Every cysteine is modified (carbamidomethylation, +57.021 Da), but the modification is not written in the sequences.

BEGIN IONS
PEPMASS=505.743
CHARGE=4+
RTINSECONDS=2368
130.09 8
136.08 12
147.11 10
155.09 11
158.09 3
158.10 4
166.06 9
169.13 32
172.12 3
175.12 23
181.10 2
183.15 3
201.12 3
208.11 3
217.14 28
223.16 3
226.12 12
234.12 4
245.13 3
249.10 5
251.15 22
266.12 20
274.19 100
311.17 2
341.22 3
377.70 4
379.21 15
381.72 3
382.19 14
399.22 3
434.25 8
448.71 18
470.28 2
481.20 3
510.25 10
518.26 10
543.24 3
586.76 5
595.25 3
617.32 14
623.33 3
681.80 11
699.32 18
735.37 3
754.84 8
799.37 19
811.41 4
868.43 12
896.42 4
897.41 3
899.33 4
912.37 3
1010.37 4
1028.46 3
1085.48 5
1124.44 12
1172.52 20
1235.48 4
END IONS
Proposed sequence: IMIHQPQSGCGGHVEDVR - confident
Calculated monoisotopic mass: 2018.9415 Da
Explained intensity: 62%
Cleavages seen: 12 of 17
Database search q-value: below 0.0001
From protein: ATP-dependent Clp protease proteolytic subunit (KK1_012343, A0A151TG89)
Position in protein: 200-217
Organism: Cajanus cajan
Observed mass: 2018.943 Da
Interpreted peaks:
ion	m/z
y2	274.19
a2	217.14
y1	175.12
int IH	251.15
y11	1172.52
int HQ	266.12
y13^2	699.32
int IHQ	379.21
y5	617.32
int MIH	382.19
int QP	226.12
y8	868.43
int MIHQ	510.25
y4	518.26
y14-NH3^2	754.84
y10	1085.48
y11^2	586.76
y6^2	377.70
y7	811.41
int IH-CO	223.16
b2	245.13
b5	623.33
int HVED	481.20
y10^2	543.24
y1-NH3	158.09
y9	1028.46

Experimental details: Material from Cajanus cajan was analysed. Sample conditions: material: leaf. Proteins were subjected to digestion with trypsin. The mass spectrometer used for acquisition was Q Exactive HF.